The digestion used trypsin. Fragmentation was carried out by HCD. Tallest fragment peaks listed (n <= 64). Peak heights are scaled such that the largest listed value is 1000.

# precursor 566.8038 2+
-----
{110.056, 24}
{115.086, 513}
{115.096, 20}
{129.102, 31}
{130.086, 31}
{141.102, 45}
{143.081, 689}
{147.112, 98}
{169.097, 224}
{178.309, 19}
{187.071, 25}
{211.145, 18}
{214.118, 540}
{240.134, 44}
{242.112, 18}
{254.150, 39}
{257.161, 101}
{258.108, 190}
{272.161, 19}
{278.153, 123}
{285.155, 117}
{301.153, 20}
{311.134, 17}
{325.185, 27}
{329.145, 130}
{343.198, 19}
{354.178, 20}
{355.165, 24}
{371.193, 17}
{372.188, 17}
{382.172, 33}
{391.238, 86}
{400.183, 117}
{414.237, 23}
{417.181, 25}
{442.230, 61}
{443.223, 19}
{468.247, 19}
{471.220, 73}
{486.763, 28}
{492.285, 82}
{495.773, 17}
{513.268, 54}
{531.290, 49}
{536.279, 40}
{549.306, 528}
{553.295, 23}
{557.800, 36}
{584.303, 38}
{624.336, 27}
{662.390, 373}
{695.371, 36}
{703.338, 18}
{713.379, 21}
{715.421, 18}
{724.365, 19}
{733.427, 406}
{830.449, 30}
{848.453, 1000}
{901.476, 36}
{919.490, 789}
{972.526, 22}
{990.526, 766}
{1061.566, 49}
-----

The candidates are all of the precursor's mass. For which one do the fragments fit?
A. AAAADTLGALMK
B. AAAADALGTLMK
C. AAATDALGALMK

AAAADALGTLMK, candidate B. Matches (b and y ions) = 14 for A, 18 for B and 10 for C.

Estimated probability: 0.99
Annotation: [(115.086, "a2+"), (129.102, "y1-H2O+"), (130.086, "y1-NH3+"), (143.081, "b2+"), (147.112, "y1+"), (187.071, "internal AD"), (214.118, "b3+"), (254.150, "internal LGT-H2O"), (257.161, "a4+"), (258.108, "internal AAD"), (272.161, "internal LGT"), (278.153, "y2+"), (285.155, "b4+"), (329.145, "internal AAAD"), (343.198, "internal ALGT"), (371.193, "internal ADAL"), (372.188, "a5+"), (382.172, "b5-H2O+"), (391.238, "y3+"), (400.183, "b5+"), (443.223, "a6+"), (471.220, "b6+"), (486.763, "y10-H2O++"), (492.285, "y4+"), (531.290, "y11++"), (549.306, "y5+"), (557.800, "p-H2O++"), (584.303, "b7+"), (662.390, "y6+"), (715.421, "y7-H2O+"), (724.365, "b9-H2O+"), (733.427, "y7+"), (830.449, "y8-H2O+"), (848.453, "y8+"), (901.476, "y9-H2O+"), (919.490, "y9+"), (972.526, "y10-H2O+"), (990.526, "y10+"), (1061.566, "y11+")]